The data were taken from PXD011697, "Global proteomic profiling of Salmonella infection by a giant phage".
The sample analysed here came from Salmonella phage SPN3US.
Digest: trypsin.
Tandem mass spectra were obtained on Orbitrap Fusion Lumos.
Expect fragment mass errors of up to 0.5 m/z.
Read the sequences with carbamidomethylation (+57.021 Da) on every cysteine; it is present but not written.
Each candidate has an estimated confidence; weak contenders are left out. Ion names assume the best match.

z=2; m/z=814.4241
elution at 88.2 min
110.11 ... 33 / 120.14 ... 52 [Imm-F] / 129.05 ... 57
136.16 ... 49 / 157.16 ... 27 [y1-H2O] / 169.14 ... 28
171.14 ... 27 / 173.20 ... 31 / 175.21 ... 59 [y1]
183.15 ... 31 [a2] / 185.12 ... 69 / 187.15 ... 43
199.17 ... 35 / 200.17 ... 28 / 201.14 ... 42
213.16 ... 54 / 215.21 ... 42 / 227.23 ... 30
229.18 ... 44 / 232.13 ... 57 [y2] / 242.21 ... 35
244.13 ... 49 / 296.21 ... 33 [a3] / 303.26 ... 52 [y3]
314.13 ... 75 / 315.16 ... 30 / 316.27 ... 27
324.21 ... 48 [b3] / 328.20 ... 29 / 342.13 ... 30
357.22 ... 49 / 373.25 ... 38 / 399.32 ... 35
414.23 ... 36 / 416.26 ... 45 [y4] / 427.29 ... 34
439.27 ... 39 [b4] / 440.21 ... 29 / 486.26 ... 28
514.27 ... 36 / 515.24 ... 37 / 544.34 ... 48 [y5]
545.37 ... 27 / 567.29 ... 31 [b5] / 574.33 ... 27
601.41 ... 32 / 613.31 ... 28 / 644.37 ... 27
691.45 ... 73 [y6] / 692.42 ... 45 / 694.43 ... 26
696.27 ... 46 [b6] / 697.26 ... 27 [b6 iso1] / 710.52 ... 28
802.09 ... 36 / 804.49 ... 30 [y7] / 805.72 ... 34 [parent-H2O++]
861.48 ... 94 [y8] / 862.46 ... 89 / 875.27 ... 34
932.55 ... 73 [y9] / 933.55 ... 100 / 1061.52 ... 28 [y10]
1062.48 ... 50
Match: [Gln->pyro-Glu]-QVIDQEAGLFQLAGR, 0.99
Modified residues: cyclisation to pyroglutamate on the N-terminus; Molecular formula: C72H114N20O23; Error: -1.8 ppm